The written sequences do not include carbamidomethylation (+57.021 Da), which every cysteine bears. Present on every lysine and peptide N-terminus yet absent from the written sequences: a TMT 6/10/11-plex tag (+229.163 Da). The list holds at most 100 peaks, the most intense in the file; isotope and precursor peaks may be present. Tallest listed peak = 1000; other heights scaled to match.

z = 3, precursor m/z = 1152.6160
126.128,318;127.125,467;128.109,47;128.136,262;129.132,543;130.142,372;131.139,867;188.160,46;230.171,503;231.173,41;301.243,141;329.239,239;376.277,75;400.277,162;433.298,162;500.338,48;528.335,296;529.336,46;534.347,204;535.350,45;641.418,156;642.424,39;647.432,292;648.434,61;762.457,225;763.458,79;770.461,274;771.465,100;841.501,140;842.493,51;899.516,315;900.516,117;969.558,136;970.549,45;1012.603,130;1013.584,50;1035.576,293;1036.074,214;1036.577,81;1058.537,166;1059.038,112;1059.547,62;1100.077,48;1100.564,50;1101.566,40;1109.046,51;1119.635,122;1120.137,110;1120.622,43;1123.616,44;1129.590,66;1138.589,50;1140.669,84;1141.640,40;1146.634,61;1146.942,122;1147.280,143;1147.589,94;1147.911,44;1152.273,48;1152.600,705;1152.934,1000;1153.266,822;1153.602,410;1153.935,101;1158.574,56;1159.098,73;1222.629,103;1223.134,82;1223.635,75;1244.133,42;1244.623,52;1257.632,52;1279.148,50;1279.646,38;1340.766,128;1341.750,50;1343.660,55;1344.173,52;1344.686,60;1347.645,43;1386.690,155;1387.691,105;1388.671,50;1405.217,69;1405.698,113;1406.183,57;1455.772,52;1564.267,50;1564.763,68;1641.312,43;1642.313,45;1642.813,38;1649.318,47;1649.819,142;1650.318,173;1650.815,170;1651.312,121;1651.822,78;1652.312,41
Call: VAQLEAQCQEPCKDTVQIHDITGK, confident
Modified residues: only the fixed ones
Molecular formula: C139[13C]12H250N37[15N]3O47S2
Calculated mass: 3454.8157 Da
Error: +3.0 ppm
Matched intensity: 63%
Neutral mass: 3454.826 Da
Peak labels:
ion	m/z
y1	376.277
y2	433.298
y3	534.347
y4	647.432
y5	762.457
y6	899.516
y7	1012.603
y8	1140.669
y10	1340.766
y14²⁺	1035.576
y15²⁺	1100.077
y17²⁺	1244.133
b1	329.239
b2	400.277
b3	528.335
b4	641.418
b5	770.461
b6	841.501
b7	969.558
b8	1129.590
b9	1257.632
b10	1386.690
b14²⁺	1058.537
b15²⁺	1109.046
b16²⁺	1158.574
b17²⁺	1222.629
b18²⁺	1279.148
b20²⁺	1405.217
y8-NH3	1123.616
y21-H2O²⁺	1455.772
b15-NH3²⁺	1100.564
a1	301.243
a3	500.338
p-NH3³⁺	1146.942
intact tag	230.171
tag reporter	126.128
tag reporter	127.125
tag reporter	128.136
tag reporter	129.132
tag reporter	130.142
tag reporter	131.139
intact tag+i	231.173
b3+i	529.336
y3+i	535.350
b4+i	642.424
y4+i	648.434
y5+i	763.458
b5+i	771.465
y6+i	900.516
y14²⁺+i	1036.074
y14²⁺+2i	1036.577
b14²⁺+i	1059.038
b14²⁺+2i	1059.547
p-NH3³⁺+i	1147.280
b17²⁺+i	1223.134
b17²⁺+2i	1223.635
b18²⁺+i	1279.646
b10+i	1387.691

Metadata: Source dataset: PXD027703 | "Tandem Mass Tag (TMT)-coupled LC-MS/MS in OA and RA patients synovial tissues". Material from Homo sapiens was analysed. Digestion enzyme: trypsin. Fragmentation: HCD; instrument: Q Exactive.